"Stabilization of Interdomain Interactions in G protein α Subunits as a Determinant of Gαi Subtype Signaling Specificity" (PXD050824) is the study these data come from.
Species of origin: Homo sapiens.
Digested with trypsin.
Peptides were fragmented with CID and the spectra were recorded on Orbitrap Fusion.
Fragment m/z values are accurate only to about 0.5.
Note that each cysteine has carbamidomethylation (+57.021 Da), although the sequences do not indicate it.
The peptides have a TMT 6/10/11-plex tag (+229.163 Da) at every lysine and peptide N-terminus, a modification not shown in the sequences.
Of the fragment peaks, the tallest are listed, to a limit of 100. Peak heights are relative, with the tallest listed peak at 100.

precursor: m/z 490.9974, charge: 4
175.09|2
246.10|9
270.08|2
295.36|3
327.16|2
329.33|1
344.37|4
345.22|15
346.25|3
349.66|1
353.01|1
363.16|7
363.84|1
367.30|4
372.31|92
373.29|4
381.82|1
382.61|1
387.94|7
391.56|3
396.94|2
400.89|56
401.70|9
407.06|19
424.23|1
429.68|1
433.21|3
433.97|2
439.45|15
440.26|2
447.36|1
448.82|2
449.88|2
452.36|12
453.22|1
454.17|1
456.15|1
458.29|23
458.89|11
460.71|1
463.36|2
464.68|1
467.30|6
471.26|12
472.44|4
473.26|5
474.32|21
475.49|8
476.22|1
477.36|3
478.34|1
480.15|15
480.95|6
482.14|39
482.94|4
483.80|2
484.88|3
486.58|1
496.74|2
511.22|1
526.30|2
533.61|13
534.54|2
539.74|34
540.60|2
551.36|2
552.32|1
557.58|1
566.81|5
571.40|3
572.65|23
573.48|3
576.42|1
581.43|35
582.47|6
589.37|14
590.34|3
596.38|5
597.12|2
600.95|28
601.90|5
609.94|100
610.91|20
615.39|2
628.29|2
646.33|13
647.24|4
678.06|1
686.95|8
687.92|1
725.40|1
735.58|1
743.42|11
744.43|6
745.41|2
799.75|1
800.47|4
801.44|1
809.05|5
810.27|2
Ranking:
1) HPSHSTTPSGPGDEVAR 0.99
Mods: only the fixed ones | Elemental formula: C79[13C]4H130N25[15N]O29 | Calculated monoisotopic mass: 1959.9602 Da | Mass error: +0.2 ppm | Source protein: Arfaptin-2 (ARFIP2, P53365) | Organism: Homo sapiens
Annotation: 246.10 is y(2), 345.22 is y(3), 367.30 is b(1), 372.31 is y(7)++, 400.89 is y(8)++, 407.06 is b(10)+++, 458.29 is b(12)+++, 471.26 is y(14)+++, 474.32 is y(4), 475.49 is y(4) isotope, 539.74 is b(14)+++, 572.65 is b(15)+++ or b(9)-H2O++, 581.43 is b(9)++, 589.37 is y(5), 590.34 is y(5) isotope, 600.95 is b(10)-H2O++, 609.94 is b(10)++, 646.33 is y(6), 647.24 is y(6) isotope, 686.95 is b(12)++, 743.42 is y(7), 800.47 is y(8), 801.44 is y(8) isotope, 809.05 is b(14)++